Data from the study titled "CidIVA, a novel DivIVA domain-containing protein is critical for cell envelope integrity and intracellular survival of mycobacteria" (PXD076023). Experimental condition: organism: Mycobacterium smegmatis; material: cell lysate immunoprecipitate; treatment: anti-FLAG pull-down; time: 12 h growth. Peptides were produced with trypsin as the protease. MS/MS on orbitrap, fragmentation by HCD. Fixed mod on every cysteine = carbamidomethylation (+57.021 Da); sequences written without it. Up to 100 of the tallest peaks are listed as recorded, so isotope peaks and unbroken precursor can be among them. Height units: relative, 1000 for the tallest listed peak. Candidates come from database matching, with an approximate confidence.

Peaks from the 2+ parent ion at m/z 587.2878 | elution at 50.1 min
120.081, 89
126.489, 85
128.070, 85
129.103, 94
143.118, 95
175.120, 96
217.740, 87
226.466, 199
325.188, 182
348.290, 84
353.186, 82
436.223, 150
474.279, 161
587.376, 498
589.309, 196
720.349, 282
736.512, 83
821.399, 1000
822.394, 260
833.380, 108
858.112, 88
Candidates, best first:
#1 (-17.03)-QAAVTMDWLR - 99%
Mods: cyclisation to pyroglutamate on the N-terminus
Calculated monoisotopic mass: 1172.5648 Da
Share of listed intensity explained: 60%
Backbone bonds with an ion: 5 of 9
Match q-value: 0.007
Observed mass: 1172.561 Da
Residues the ladder does not order: Q1-V4, W8-L9
Matched peaks: y1 175.120, a4 325.188, b4 353.186, b5-H2O 436.223, y3 474.279, y4 589.309, y5 720.349, y6 821.399, y6 iso1 822.394